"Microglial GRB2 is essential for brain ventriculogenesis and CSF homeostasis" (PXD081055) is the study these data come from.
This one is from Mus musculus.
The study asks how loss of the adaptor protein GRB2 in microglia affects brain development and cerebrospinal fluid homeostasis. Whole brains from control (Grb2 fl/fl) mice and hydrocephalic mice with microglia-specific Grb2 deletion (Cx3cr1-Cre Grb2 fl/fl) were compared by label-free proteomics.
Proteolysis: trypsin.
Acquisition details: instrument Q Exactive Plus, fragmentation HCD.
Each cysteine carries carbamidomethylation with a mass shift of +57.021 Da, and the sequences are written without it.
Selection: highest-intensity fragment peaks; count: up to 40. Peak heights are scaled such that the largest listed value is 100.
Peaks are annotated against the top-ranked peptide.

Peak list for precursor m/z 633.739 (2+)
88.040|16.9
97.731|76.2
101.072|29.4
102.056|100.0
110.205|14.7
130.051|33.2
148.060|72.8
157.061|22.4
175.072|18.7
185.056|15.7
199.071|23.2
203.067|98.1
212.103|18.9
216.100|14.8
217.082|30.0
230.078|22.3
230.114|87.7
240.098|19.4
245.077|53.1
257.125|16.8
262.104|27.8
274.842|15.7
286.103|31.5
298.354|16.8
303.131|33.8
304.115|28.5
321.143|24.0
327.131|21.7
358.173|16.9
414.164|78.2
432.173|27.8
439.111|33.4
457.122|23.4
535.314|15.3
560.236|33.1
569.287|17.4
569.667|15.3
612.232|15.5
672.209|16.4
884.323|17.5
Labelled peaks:
- 148.060: y1
- 262.104: y2
- 203.067: b2
- 304.115: b3
- 432.173: b4
- 560.236: b5
- 130.051: y1-H2O
- 245.077: y2-NH3
- 185.056: b2-H2O
- 286.103: b3-H2O
- 414.164: b4-H2O
- 175.072: a2
- 199.071: internal DT-H2O
- 212.103: internal TQ-H2O
- 216.100: internal QS
- 217.082: internal DT
- 230.078: internal DN
- 230.114: internal TQ
- 257.125: internal QQ
- 358.173: internal TQQ
- 88.040: imm. D
- 101.072: imm. Q
- 102.056: imm. E
First choice: SDTQQSEDNNE [confident]
Modifications: none
Theoretical neutral mass: 1265.4644 Da
Bond coverage: 6 of 10
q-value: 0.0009
From protein: Ankyrin-2 (Ank2, Q8C8R3)
Residues the ladder does not order: S1-D2, S6-N9